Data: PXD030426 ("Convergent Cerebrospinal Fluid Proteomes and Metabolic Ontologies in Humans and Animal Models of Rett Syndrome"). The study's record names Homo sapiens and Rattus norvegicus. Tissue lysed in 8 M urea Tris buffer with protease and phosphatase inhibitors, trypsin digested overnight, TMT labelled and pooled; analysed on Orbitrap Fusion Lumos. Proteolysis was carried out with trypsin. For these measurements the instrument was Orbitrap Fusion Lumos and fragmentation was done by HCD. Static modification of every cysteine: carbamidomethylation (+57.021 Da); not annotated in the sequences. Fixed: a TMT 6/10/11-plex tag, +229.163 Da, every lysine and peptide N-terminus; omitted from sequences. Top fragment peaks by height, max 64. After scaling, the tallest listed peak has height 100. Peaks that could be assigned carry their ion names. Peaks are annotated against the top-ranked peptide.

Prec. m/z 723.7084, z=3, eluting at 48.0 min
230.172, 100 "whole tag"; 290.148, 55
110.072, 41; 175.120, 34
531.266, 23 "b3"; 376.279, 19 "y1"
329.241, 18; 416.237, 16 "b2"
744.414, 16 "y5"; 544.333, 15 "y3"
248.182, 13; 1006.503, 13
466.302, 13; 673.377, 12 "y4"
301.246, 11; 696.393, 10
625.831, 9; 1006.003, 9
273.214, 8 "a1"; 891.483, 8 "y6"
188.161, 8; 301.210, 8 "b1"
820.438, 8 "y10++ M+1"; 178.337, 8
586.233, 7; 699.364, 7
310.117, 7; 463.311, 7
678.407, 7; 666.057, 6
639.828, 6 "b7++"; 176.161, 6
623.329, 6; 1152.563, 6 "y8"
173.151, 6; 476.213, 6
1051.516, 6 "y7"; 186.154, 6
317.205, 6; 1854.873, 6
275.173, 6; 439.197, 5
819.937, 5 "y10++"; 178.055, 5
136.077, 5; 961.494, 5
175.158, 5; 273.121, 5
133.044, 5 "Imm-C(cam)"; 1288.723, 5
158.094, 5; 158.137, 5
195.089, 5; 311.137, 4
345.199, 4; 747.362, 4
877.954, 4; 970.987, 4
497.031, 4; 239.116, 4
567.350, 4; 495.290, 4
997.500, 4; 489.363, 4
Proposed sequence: ADDKETCFAEE(-h2o)GK
ID confidence: 75%
Other candidates: ADDKETCFAE(-h2o)EGK - 10%
Same sequence; the site is what is uncertain.
Source protein: Albumin (ALB, P02768)
Location: 585-597
Species: Homo sapiens